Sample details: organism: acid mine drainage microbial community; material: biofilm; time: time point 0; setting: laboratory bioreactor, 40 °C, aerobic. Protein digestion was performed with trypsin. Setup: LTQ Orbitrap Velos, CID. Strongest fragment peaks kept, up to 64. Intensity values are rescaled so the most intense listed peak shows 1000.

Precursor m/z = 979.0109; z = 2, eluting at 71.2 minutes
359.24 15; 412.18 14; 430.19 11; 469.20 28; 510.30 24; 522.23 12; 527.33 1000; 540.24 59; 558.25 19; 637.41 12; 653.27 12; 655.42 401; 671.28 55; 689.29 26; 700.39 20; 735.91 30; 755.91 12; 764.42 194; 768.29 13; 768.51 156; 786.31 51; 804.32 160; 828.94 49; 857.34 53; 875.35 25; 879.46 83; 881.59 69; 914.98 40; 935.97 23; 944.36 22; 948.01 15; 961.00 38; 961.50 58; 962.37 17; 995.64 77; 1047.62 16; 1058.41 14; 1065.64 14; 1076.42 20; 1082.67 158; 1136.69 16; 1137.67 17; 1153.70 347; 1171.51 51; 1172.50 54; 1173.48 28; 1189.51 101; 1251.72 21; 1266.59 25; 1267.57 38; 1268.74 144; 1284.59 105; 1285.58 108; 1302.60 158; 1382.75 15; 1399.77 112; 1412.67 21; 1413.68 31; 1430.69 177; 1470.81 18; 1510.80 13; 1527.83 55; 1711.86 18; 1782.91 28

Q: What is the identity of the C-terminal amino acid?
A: R (arginine).

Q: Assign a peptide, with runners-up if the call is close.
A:
1) AGATEGAMDASNLLKPALAR (very strong, 99%)

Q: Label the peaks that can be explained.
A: 359.24: y3 +LAR, 527.33: y5 +PA, 655.42: y6 +K, 768.51: y7 +L, 881.59: y8 +L, 995.64: y9 +N, 1082.67: y10 +S, 1153.70: y11 +A, 1268.74: y12 +D, 1399.77: y13 +M, 700.39: y13++, 1470.81: y14 +A, 735.91: y14++, 1527.83: y15 +G, 764.42: y15++, 828.94: y16++ +E, 879.46: y17++ +T, 914.98: y18++ +A, 430.19: b5, 558.25: b7 +GA, 689.29: b8 +M, 804.32: b9 +D, 875.35: b10 +A, 1076.42: b12 +SN, 1189.51: b13 +L, 1302.60: b14 +L, 1430.69: b15 +K, 1711.86: b18 +PAL, 1782.91: b19 +A, 510.30: y5-NH3, 1065.64: y10-NH3, 1136.69: y11-NH3, 1382.75: y13-NH3, 1510.80: y15-NH3, 755.91: y15-NH3++, 412.18: b5-H2O, 469.20: b6-H2O, 540.24: b7-H2O, 671.28: b8-H2O, 786.31: b9-H2O, 857.34: b10-H2O, 1058.41: b12-H2O, 1171.51: b13-H2O, 1284.59: b14-H2O, 1412.67: b15-H2O, 1285.58: b14-H2O isotope, 1413.68: b15-H2O isotope

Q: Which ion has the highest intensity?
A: That peak, m/z 527.33, is y5: the last 5 residues (PALAR), charge 1+.